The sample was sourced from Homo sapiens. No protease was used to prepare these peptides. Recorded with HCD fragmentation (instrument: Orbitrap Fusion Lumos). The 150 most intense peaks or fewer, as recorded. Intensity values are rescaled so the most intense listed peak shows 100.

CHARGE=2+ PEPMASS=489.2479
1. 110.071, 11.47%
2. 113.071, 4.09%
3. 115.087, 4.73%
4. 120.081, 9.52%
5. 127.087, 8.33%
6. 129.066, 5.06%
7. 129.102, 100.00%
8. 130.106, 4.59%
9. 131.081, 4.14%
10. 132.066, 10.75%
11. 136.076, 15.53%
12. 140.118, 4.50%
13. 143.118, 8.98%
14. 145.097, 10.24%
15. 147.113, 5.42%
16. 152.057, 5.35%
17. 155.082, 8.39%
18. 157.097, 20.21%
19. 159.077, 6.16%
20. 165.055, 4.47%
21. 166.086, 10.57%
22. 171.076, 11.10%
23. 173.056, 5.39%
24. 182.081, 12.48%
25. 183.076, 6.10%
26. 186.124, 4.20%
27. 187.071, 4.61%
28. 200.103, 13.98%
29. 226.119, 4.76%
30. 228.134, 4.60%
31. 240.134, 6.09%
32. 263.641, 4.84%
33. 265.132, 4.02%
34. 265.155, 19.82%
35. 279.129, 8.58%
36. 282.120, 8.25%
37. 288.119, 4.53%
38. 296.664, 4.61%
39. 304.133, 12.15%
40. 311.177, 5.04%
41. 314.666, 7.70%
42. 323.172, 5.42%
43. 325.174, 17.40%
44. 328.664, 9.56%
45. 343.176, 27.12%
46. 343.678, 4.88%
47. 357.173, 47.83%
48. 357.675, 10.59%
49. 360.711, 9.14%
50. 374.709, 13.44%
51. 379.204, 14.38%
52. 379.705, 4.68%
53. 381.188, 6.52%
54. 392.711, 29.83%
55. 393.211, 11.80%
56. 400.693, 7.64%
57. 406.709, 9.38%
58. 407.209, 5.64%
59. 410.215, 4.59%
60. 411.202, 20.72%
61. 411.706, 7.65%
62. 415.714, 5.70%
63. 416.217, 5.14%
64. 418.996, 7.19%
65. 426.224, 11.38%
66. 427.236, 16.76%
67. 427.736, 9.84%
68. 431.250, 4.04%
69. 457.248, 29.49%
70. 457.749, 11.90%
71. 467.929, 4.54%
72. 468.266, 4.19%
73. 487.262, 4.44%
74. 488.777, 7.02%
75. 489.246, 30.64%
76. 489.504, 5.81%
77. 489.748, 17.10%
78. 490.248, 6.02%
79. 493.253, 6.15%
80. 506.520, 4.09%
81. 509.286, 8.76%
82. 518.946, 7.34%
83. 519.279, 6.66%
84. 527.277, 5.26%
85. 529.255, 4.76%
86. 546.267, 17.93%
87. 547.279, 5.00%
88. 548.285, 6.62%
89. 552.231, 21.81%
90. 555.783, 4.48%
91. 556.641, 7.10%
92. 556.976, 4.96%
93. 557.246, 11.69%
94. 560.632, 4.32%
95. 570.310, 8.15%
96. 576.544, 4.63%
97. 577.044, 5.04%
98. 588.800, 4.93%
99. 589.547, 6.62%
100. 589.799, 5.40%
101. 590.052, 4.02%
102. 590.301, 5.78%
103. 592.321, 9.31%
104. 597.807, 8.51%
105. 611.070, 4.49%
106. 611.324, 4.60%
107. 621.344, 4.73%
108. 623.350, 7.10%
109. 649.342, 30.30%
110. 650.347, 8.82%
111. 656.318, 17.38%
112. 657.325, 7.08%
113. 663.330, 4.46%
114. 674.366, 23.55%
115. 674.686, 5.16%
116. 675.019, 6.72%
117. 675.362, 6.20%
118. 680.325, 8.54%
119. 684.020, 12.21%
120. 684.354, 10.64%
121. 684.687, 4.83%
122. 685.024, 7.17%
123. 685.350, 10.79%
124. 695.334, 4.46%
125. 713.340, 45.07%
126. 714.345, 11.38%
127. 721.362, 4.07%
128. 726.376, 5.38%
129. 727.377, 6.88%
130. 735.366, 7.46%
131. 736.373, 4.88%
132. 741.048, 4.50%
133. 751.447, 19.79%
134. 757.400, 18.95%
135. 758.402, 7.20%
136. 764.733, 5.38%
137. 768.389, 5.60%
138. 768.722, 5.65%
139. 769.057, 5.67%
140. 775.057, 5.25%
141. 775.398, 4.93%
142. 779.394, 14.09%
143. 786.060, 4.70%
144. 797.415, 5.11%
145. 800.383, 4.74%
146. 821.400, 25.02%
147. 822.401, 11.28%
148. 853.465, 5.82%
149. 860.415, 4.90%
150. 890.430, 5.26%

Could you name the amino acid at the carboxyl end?
Phenylalanine [F].

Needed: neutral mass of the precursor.
976.481 Da, where the mass equals 2 times (m/z − 1.00728).

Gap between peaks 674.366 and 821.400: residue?
Subtraction gives 147.034, which matches the residue mass of methionine (M) with oxidation (147.035).

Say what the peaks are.
166.086 [y1]; 265.155 [y2]; 546.267 [y5]; 674.366 [y6]; 821.400 [y7]; 411.202 [y7^2]; 157.097 [b2]; 304.133 [b3]; 713.340 [b7]; 357.173 [b7^2]; 406.709 [b8^2]; 757.400 [y7-64]; 379.204 [y7-64^2]; 240.134 [b3-64]; 649.342 [b7-64]; 695.334 [b7-18]; 129.102 [a2]; 685.350 [a7]; 457.248 [precursor-64^2]; 489.246 [precursor^2]; 282.120 [int. SGH]; 381.188 [int. SGHV]; 410.215 [int. KSGH]; 110.071 [Imm-H]; 120.081 [Imm-F]; 130.106 [a2 13C]; 357.675 [b7^2 13C]; 379.705 [y7-64^2 13C]; 407.209 [b8^2 13C]; 411.706 [y7^2 13C]; 457.749 [precursor-64^2 13C]; 489.748 [precursor^2 13C]; 490.248 [precursor^2 13C2]; 650.347 [b7-64 13C]; 714.345 [b7 13C]; 758.402 [y7-64 13C]; 822.401 [y7 13C]

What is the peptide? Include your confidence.
GVM[+15.9949]KSGHVF
ID confidence: 99%
Runners-up: n/a
Probably co-isolated: AQVKPDGTY (2+, m/z 489.75): 182.081 [y1]; 200.103 [b2]; 552.231 [y5]; 680.325 [y6]; 779.394 [y7]; 797.415 [b8]